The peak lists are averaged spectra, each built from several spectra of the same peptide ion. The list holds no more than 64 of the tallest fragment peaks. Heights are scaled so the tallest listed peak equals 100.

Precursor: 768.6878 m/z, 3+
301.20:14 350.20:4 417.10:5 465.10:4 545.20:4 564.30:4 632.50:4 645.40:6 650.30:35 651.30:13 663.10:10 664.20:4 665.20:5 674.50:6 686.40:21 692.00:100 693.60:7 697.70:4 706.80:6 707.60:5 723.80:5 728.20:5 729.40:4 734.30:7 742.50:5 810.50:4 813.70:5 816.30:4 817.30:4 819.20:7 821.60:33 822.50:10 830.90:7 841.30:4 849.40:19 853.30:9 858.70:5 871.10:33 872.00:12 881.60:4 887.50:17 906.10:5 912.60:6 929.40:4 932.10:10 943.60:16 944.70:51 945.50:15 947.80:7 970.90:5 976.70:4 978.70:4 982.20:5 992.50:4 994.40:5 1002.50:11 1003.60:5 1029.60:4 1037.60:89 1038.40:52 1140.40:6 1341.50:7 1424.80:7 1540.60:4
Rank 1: TEWM(+15.99)VTESLADFLDPHDPGK
Estimated confidence: confident
Molecular formula: C102H150N24O35S | Explained intensity: 54% | Bond coverage: 8 of 19 | Source protein: tRNA U34 carboxymethyltransferase (cmoB, P76291) | Protein's organism: Escherichia coli
Matched peaks:
692.00: y18³⁺
1037.60: y18²⁺
944.70: y17²⁺
650.30: y6
821.60: y15²⁺
871.10: y16²⁺
686.40: y18-H2O³⁺ or y18-NH3³⁺
301.20: y3
651.30: y6 iso1
1002.50: b17²⁺
663.10: y12²⁺ or b5
1140.40: y10
417.10: b3
1540.60: y14
564.30: b4

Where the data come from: Sample: Escherichia coli. Fragmented using CID. The fragment scans are low resolution (about ±0.5 m/z).